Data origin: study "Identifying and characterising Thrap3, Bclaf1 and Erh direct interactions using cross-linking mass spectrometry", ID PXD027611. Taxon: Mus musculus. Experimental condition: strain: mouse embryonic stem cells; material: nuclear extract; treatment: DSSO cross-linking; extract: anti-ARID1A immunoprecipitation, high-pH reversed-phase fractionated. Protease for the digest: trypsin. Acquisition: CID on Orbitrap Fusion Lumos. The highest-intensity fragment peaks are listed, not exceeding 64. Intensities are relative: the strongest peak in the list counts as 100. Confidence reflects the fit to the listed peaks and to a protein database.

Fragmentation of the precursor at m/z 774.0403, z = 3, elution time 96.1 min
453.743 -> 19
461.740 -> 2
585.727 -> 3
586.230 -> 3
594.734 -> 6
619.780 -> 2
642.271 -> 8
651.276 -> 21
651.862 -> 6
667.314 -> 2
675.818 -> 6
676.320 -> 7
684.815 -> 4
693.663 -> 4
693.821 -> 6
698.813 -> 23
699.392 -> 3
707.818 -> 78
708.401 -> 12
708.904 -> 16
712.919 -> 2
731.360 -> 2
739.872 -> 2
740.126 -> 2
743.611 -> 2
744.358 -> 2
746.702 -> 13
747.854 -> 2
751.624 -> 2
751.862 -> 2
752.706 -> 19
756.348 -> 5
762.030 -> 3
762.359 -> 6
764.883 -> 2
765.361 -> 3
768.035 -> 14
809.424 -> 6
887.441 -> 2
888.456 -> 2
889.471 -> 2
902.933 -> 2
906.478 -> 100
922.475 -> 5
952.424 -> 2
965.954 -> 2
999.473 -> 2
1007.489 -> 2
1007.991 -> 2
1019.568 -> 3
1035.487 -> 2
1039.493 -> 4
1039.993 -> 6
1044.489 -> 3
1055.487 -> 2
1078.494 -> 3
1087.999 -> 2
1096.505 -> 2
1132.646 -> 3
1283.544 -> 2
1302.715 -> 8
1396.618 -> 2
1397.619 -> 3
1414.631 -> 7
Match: ELFQEM(+15.99)NIELIPPYMIASK and a calcium ion in place of two protons (+37.947 Da), position not fixed by the fragments
P(correct): 40%
Runners-up: something unlisted, 60%
Fragment ions:
y8++ 453.743
p-CH4SO+++ 752.706
p-H2O+++ 768.035
y7 809.424
y8 906.478
y16++ 965.954
y17-CH4SO++ 1007.489
y17-CH4SO++ isotope 1007.991
y9 1019.568
y17++ 1039.493
y17++ isotope 1039.993
y10 1132.646
b10-H2O 1283.544
b11-H2O 1396.618
b11-H2O isotope 1397.619
b11 1414.631